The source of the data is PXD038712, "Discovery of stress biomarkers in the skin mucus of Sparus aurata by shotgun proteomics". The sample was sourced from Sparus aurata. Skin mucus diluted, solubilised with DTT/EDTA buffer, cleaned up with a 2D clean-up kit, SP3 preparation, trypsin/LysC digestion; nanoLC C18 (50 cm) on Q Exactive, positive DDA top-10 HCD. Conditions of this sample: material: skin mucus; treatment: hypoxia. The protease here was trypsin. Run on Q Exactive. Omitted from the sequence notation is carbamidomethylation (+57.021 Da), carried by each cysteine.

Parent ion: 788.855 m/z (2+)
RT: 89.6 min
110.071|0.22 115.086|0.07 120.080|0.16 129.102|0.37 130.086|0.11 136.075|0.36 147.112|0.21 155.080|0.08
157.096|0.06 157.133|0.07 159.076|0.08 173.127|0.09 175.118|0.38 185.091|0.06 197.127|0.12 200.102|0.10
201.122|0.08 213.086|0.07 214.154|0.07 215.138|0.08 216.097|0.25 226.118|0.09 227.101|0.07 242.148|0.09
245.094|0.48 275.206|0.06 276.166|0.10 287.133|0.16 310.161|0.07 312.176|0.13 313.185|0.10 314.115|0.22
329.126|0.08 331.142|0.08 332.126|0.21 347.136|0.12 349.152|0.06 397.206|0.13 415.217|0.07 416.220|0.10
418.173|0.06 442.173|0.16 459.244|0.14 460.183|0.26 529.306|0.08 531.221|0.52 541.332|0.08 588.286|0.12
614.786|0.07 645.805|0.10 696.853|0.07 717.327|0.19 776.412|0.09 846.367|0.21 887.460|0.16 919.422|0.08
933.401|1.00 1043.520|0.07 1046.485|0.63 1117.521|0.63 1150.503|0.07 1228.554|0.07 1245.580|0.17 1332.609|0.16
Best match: [Acetyl]-AMSQALSEEEFHR
Confidence: 99%
PTMs: acetylation on the N-terminus
Formula: C66H101N19O24S
Explained intensity: 67%
Bonds covered: 11 of 12
Organism: Sparus aurata
Neutral mass: 1575.695 Da
Order taken from the database: A1-M2
Ions assigned: 933.401: y7, 1046.485: y8, 1117.521: y9, 531.221: b5, 245.094: b2, 175.118: y1, 460.183: b4, 216.097: int(SQ), 314.115: b3-H2O, 110.071: imm(H), 846.367: y6, 332.126: b3, 717.327: y5, 1245.580: y10, 120.080: imm(F), 442.173: b4-H2O, 287.133: int(SQA), 1332.609: y11, 459.244: y3, 312.176: y2, 588.286: y4, 347.136: int(MSQ), 200.102: int(QA), 313.185: int(QAL), 173.127: int(LS-CO), 201.122: int(LS), 329.126: int(MSQ-H2O), 614.786: y10-NH3^2+, 1228.554: y10-NH3, 418.173: int(MSQA)